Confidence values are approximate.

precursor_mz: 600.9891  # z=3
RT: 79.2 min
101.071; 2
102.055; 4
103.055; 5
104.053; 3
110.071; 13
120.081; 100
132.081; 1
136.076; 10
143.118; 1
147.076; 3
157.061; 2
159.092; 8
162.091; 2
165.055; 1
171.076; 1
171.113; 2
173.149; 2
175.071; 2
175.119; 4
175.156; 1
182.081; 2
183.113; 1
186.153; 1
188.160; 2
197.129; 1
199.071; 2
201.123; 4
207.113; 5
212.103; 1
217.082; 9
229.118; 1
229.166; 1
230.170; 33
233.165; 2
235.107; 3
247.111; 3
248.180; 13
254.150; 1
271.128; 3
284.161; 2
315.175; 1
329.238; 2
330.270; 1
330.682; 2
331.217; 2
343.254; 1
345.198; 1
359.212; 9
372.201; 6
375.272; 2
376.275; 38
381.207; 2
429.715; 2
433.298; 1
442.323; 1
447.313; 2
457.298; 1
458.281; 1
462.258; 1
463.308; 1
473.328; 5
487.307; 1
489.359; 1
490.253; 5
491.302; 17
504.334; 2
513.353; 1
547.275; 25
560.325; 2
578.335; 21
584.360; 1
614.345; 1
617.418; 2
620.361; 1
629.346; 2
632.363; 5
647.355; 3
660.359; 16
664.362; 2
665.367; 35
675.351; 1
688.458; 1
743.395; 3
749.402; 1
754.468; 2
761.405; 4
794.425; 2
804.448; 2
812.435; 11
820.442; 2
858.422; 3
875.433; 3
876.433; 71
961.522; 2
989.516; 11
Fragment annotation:
  376.28 y1
  491.30 y2
  578.34 y3
  665.37 y4
  812.44 y5
  359.21 b1
  490.25 b2
  547.28 b3
  660.36 b4
  761.41 b5
  876.43 b6
  989.52 b7
  560.33 y3-H2O
  647.36 y4-H2O
  794.43 y5-H2O
  743.40 b5-H2O
  858.42 b6-H2O
  331.22 a1
  462.26 a2
  632.36 a4
  961.52 a7
  143.12 int. GL-CO
  147.08 int. SS-CO
  157.06 int. SS-H2O
  171.11 int. GL
  175.07 int. SS
  199.07 int. TD-H2O
  201.12 int. DL-CO
  207.11 int. FS-CO
  217.08 int. TD
  229.12 int. DL
  235.11 int. FS
  102.06 imm. E
  104.05 imm. M
  120.08 imm. F
  230.17 cleaved tag
Candidates:
1) [TMT6plex]-EMGLTDLFSSDK[TMT6plex] (firm, 99%)
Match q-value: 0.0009
Source protein: Antithrombin-III (SERPINC1, I3JLQ7)

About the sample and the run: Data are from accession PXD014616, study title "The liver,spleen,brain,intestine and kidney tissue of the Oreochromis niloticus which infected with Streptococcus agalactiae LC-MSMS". The biological source of the sample is Oreochromis niloticus niloticus. Tissue lysis in urea/SDS, reduction, alkylation, trypsin digestion, TMT labelling, pooling, high-pH reversed-phase fractionation, then nanoLC C18 with Q Exactive MS/MS (m/z 350-1300). Proteolytic enzyme: trypsin. How were the spectra acquired? On Q Exactive, using HCD.